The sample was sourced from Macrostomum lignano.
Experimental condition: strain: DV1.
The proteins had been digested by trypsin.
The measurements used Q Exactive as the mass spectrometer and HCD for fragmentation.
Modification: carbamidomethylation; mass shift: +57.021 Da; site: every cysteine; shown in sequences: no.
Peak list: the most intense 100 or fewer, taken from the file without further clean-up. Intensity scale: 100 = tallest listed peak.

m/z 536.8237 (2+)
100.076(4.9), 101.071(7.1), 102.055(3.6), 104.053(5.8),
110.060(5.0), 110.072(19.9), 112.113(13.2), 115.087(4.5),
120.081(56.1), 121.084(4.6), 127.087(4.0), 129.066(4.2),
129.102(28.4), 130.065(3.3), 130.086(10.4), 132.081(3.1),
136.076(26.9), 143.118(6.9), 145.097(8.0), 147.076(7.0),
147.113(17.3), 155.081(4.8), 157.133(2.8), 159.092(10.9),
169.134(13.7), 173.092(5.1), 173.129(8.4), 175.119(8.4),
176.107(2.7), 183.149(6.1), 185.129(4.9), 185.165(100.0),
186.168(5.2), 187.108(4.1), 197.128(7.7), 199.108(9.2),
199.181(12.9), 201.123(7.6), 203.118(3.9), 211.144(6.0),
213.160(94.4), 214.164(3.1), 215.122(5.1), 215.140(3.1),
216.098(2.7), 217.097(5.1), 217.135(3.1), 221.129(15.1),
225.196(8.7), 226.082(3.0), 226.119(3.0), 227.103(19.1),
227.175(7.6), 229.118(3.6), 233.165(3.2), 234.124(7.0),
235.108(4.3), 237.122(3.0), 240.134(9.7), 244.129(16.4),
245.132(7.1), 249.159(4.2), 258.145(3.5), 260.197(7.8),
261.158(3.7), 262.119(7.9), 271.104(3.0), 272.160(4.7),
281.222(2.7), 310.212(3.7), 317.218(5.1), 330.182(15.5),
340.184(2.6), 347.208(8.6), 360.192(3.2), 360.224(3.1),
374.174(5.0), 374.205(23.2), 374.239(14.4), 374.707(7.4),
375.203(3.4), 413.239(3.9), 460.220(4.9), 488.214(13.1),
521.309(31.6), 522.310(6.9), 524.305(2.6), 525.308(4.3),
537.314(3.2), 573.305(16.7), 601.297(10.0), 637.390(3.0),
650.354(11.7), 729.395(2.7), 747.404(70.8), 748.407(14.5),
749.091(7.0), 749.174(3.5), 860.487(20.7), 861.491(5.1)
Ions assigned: 147.113 y1+ +K | 260.197 y2+ +I | 317.218 y3+ +G | 374.239 y4+ +G | 521.309 y5+ +F | 261.158 y5++ | 650.354 y6+ +E | 747.404 y7+ +P | 374.205 y7++ | 860.487 y8+ +L | 213.160 b2+ +VL | 129.102 y1-H2O+ | 130.086 y1-NH3+ | 729.395 y7-H2O+ | 185.165 a2+ | 183.149 internal LP-CO | 199.108 internal PE-CO | 199.181 internal LL-CO | 211.144 internal LP | 227.103 internal PE | 227.175 internal LL | 262.119 internal FGG | 340.184 internal LPE | 374.174 internal PEF | 375.203 internal FGGI | 488.214 internal PEFGG | 601.297 internal PEFGGI | 102.055 Imm-E | 120.081 Imm-F | 121.084 Imm-F isotope | 186.168 a2+ isotope | 214.164 b2+ isotope | 374.707 y7++ isotope | 522.310 y5+ isotope | 748.407 y7+ isotope | 861.491 y8+ isotope
Assignment: VLLPEFGGIK - very high
Molecular formula: C52H85N11O13; Theoretical neutral mass: 1071.6328 Da; Share of listed intensity explained: 61%; Observed mass: 1071.633 Da; Order not shown by the fragments: V1-L2